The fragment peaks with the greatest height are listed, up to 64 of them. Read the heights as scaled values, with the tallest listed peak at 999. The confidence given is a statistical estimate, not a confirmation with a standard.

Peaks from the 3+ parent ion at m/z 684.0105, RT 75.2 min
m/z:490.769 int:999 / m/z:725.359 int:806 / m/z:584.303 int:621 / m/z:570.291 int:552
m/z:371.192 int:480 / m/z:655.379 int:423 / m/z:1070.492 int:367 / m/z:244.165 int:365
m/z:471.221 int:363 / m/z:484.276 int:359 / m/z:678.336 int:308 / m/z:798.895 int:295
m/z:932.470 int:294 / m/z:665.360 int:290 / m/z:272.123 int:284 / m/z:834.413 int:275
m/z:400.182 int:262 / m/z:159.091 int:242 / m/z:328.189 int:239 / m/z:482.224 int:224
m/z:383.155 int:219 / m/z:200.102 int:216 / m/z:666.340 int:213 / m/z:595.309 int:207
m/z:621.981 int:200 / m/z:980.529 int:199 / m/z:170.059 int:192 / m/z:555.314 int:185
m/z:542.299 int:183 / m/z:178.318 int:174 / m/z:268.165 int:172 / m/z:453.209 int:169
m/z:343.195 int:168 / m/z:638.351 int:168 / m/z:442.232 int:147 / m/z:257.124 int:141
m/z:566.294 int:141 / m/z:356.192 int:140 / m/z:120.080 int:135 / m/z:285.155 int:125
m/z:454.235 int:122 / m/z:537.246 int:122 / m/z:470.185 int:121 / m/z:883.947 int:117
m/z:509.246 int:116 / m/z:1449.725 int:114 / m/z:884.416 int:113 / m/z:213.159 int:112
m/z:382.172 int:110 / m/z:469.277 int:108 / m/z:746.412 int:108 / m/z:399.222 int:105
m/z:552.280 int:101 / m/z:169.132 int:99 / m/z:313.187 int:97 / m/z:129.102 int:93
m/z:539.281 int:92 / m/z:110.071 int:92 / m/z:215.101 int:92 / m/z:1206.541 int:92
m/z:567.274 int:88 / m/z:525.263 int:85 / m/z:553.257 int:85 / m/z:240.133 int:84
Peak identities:
ion	m/z
y2	244.165
y6	746.412
y8	980.529
y8²⁺	490.769
y13	1449.725
y13²⁺	725.359
y14²⁺	798.895
y15²⁺	834.413
y16²⁺	883.947
y17²⁺	932.470
y17³⁺	621.981
b10	1070.492
y1-H2O	129.102
y9-H2O²⁺	539.281
parent-NH3³⁺	678.336
PVA internal	268.165
QNL internal	356.192
PAEGD internal	470.185
H immonium	110.071
F immonium	120.080
W immonium	159.091
Proposed peptide: WPVAFPAEGDPHQNLFPK
Chance of being right: 0.90
Alternative assignments: none
Mods: none | Molecular formula: C98H136N24O25 | Calculated mass: 2049.0108 Da | Intensity explained: 40% | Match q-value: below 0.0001 | Measured neutral mass: 2049.010 Da | Peptide ends: one end was not made by the enzyme

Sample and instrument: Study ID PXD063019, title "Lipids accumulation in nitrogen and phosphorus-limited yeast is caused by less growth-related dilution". Species in the dataset: Yarrowia lipolytica and Rhodotorula toruloides. Conditions of this sample: strain: IFO0880; material: cells; method: label-free data-dependent acquisition, Orbitrap Fusion Lumos. Protease for the digest: trypsin. Which fragmentation method? HCD.